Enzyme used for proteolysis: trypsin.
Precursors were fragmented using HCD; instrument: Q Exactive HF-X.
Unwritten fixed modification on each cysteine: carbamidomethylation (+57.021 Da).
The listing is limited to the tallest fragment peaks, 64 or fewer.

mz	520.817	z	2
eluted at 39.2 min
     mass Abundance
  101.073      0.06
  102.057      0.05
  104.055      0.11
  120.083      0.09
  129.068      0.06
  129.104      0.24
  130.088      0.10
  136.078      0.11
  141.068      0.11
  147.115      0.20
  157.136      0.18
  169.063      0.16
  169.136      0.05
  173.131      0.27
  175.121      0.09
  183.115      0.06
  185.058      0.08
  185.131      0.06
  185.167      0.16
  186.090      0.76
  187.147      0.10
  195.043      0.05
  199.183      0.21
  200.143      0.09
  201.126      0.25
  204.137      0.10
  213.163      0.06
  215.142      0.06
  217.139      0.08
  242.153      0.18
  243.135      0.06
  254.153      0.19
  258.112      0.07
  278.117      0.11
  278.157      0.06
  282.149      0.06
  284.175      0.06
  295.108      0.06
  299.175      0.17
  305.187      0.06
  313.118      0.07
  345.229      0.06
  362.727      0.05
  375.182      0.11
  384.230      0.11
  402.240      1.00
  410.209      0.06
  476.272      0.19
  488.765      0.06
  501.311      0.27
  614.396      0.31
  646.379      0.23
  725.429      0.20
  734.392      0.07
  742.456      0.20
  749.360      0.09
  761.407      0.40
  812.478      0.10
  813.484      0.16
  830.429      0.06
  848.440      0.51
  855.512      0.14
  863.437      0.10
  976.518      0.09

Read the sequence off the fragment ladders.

The precursor, m/z 520.817 with charge state 2+, has neutral mass 1039.619 Da.

Take water plus a proton (19.018) as the start and read the y series from the C-terminus:
y1 147.115: +128.097 = K
y2 204.137: +57.022 = G
y3 305.187: +101.050 = T
y4 402.240: +97.053 = P
y5 501.311: +99.071 = V
y6 614.396: +113.085 = L/I
y7 742.456: +128.060 = Q
Between the last y ion and the whole peptide (MH+): 298.17 = residues left unassigned

b-ion series, N-terminus onward, starting at 1.007 (a proton):
b2 186.090: +185.083 = a gap that fits A + N, or G + Q (order open)
b3 299.175: +113.085 = L/I

Partial sequence: {185.083}LQLVPTGK. Read L as L or I.

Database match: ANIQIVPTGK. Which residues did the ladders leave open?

AN accounts for the 185.083 gap (calc. 185.080).
Whole peptide: calculated 1039.603 Da, measured 1039.619.

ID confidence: near certain, 99%
Identified fragments:
mz,ion
101.073,imm(Q)
129.104,y_1-18
130.088,y_1-17
147.115,y_1
169.063,b_2-17
185.167,IV-28 internal
186.090,b_2
204.137,y_2
213.163,IV internal
242.153,y_5-18^2
282.149,b_3-17
299.175,b_3
305.187,y_3
362.727,y_7-18^2
384.230,y_4-18
402.240,y_4
410.209,b_4-17
501.311,y_5
614.396,y_6
725.429,y_7-17
742.456,y_7